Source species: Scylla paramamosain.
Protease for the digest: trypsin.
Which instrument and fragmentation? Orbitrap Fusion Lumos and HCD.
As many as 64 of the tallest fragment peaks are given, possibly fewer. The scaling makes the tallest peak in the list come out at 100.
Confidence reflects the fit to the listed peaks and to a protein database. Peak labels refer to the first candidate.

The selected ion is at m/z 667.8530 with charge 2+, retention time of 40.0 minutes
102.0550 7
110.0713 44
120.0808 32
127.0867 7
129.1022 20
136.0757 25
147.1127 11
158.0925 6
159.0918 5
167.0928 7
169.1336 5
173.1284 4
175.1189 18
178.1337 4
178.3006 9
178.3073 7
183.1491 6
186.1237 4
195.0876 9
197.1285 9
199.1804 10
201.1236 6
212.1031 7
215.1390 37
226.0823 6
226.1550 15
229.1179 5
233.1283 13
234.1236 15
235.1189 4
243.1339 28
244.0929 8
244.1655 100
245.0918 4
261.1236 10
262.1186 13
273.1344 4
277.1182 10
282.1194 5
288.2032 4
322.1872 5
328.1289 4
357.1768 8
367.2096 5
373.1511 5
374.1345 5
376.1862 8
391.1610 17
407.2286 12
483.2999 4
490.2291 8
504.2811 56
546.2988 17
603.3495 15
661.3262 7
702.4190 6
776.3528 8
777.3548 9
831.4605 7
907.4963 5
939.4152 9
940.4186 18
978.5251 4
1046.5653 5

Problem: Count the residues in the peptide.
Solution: The peptide has 11 residues.

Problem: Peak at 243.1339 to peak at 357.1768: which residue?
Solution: The step is 114.0429; asparagine (N) has residue mass 114.0429 and matches it.

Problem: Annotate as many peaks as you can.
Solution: 147.11 [y1 +K]; 244.17 [y2 +P]; 407.23 [y3 +Y]; 504.28 [y4 +P]; 603.35 [y5 +V]; 702.42 [y6 +V]; 831.46 [y7 +E]; 978.53 [y8 +F]; 243.13 [b2 +IE]; 357.18 [b3 +N]; 129.10 [y1-H2O]; 226.16 [y2-H2O]; 215.14 [a2]; 169.13 [int VP-CO]; 197.13 [int VP]; 201.12 [int EV-CO]; 226.08 [int EN-H2O]; 229.12 [int EV]; 233.13 [int PY-CO]; 234.12 [int NF-CO]; 244.09 [int EN]; 261.12 [int PY]; 262.12 [int NF]; 277.12 [int FE]; 373.15 [int ENF-H2O]; 376.19 [int FEV]; 391.16 [int ENF]; 490.23 [int NFEV]; 102.06 [imm. E]; 120.08 [imm. F]; 136.08 [imm. Y]

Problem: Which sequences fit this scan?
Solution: IENFEVVPYPK - very high

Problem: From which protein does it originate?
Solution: Gelsolin-like domain-containing protein (O3P69_013724, A0AAW0SQM4), residues 19 to 29.

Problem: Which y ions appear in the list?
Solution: y1, y2, y3, y4, y5, y6, y7 and y8.

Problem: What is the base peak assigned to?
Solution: The ion y2 accounts for m/z 244.1655: the last 2 residues (PK), charge 1+.